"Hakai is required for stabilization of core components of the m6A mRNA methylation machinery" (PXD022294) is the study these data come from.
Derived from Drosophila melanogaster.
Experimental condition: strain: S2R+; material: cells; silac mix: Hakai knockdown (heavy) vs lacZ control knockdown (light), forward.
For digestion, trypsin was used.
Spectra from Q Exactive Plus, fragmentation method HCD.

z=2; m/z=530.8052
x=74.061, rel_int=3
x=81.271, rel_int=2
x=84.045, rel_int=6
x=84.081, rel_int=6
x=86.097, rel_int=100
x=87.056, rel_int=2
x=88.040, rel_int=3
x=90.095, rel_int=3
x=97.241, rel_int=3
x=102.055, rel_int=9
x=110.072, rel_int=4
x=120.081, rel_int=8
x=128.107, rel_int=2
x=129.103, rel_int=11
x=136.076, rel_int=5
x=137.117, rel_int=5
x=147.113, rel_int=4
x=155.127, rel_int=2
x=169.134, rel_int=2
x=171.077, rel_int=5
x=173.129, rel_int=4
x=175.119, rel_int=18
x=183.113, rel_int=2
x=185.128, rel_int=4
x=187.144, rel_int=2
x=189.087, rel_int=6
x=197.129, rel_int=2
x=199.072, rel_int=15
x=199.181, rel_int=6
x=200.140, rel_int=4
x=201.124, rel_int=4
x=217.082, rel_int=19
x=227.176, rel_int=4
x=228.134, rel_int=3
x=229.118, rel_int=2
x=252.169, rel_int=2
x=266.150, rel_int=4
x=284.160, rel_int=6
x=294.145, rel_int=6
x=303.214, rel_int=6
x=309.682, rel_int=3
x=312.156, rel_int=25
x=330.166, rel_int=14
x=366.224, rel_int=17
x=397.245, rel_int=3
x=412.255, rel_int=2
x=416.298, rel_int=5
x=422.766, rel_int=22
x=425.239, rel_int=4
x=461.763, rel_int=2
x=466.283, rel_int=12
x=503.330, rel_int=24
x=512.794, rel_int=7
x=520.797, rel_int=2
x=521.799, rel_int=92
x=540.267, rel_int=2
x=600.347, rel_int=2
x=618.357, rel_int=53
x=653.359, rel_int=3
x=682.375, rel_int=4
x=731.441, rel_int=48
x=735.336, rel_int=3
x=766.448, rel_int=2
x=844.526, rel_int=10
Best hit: ESILDSLKR
Chance of being right: 99%
PTMs: none
Molecular formula: C45H81N13O16
Monoisotopic mass: 1059.5924 Da
Precursor error: +3.2 ppm
Bonds covered: 8 of 8
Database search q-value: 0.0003
Protein's organism: Drosophila melanogaster
Observed mass: 1059.596 Da
Order not shown by the fragments: none
Matched peaks: imm(E-H2O) at 84.045, imm(K-NH3) at 84.081, imm(L/I) at 86.097, imm(D) at 88.040, a1+ at 102.055, int(SI-CO) at 173.129, y1+ at 175.119, int(SI-H2O) at 183.113, a2+ at 189.087, b2-H2O+ at 199.072, int(IL-CO) at 199.181, int(SI) at 201.124, b2+ at 217.082, int(IL) at 227.176, int(LD) at 229.118, y4++ at 252.169, y2+ at 303.214, y5++ at 309.682, b3-H2O+ at 312.156, b3+ at 330.166, y6++ at 366.224, y3+ at 416.298, y7++ at 422.766, b4-H2O+ at 425.239, y8++ at 466.283, y4+ at 503.330, parent-H2O++ at 521.799, b5-H2O+ at 540.267, y5-H2O+ at 600.347, y5+ at 618.357, y6+ at 731.441, y7+ at 844.526